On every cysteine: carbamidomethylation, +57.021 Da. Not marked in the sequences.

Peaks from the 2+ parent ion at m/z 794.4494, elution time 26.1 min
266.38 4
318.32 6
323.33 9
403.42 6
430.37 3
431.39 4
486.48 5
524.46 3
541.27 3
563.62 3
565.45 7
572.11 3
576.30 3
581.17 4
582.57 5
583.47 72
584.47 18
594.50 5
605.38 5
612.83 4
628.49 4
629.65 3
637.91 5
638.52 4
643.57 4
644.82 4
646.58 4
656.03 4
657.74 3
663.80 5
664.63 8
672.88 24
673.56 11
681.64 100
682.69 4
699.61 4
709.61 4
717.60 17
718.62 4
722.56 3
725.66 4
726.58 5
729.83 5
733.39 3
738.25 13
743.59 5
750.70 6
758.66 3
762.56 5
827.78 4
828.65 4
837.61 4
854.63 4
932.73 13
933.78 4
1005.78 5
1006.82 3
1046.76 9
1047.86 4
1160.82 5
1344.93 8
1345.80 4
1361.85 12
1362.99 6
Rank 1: LISNNNSQK(+6)PYGLK(+6) (99%)
Monoisotopic mass: 1586.8819 Da; Error: +1.5 ppm; Intensity explained: 64%; Protein's organism: Saccharomyces cerevisiae; Order not shown by the fragments: S3-N4, L13-K14
Identified fragments:
266.38 4 y2
318.32 6 unassigned
323.33 9 y3
403.42 6 unassigned
430.37 3 unassigned
431.39 4 unassigned
486.48 5 y4
524.46 3 b5-H2O
541.27 3 unassigned
563.62 3 unassigned
565.45 7 y5-H2O
572.11 3 unassigned
576.30 3 unassigned
581.17 4 unassigned
582.57 5 unassigned
583.47 72 y5
584.47 18 y5 iso1
594.50 5 unassigned
605.38 5 unassigned
612.83 4 unassigned
628.49 4 a6
629.65 3 unassigned
637.91 5 unassigned
638.52 4 unassigned
643.57 4 unassigned
644.82 4 unassigned
646.58 4 unassigned
656.03 4 unassigned
657.74 3 unassigned
663.80 5 unassigned
664.63 8 unassigned
672.88 24 unassigned
673.56 11 unassigned
681.64 100 y12++
682.69 4 unassigned
699.61 4 y6-H2O
709.61 4 unassigned
717.60 17 y6
718.62 4 y6 iso1
722.56 3 unassigned
725.66 4 unassigned
726.58 5 unassigned
729.83 5 unassigned
733.39 3 unassigned
738.25 13 y13++
743.59 5 b7
750.70 6 unassigned
758.66 3 unassigned
762.56 5 unassigned
827.78 4 unassigned
828.65 4 unassigned
837.61 4 unassigned
854.63 4 b8-NH3
932.73 13 y8
933.78 4 y8 iso1
1005.78 5 b9
1006.82 3 b9 iso1
1046.76 9 y9
1047.86 4 y9 iso1
1160.82 5 y10
1344.93 8 y12-NH3
1345.80 4 y12-NH3 iso1
1361.85 12 y12
1362.99 6 y12 iso1

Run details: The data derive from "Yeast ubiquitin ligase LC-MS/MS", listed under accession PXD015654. The biological source of the sample is Saccharomyces cerevisiae. Sample details: material: cells; medium: synthetic complete medium (SILAC light/heavy); time: early logarithmic phase. Protease: trypsin. For these measurements the instrument was LTQ Orbitrap Velos and fragmentation was done by CID. Fragment m/z values are accurate only to about 0.5.